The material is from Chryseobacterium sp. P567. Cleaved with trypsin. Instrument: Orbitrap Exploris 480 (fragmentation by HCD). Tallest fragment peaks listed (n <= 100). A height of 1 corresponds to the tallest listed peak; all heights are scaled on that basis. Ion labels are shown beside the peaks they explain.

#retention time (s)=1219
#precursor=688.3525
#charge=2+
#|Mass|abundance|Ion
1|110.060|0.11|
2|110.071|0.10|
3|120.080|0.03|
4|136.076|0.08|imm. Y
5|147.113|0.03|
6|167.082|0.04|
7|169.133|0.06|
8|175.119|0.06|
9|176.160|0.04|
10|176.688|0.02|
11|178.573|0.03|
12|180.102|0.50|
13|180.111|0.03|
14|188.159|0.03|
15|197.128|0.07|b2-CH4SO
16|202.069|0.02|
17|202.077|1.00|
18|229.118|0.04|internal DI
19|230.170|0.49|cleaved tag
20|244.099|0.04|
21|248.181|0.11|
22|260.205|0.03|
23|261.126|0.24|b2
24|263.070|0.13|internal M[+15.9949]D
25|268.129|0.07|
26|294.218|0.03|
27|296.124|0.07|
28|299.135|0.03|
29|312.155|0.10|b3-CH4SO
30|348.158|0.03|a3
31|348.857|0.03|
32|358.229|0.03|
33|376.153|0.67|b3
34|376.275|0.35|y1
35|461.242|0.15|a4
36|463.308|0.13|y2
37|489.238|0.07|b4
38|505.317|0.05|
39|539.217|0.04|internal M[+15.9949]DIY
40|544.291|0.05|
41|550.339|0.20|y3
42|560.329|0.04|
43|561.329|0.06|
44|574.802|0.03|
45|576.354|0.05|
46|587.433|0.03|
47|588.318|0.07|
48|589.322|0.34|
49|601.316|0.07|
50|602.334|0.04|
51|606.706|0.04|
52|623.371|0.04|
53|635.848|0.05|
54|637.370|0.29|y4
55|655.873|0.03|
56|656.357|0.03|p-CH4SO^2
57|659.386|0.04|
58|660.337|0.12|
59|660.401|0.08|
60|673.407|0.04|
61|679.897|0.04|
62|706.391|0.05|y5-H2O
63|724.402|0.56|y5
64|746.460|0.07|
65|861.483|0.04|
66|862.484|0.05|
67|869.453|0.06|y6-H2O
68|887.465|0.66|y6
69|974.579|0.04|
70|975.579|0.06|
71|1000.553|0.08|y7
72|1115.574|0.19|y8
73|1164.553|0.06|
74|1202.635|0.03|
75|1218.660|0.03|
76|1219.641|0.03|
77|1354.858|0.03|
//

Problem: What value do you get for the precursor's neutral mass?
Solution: Evaluating 2 × (m/z − 1.00728) gives 1374.690 Da.

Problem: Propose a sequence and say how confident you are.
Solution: LM[+15.9949]DIYSSSSK[+229.1629], probability 99%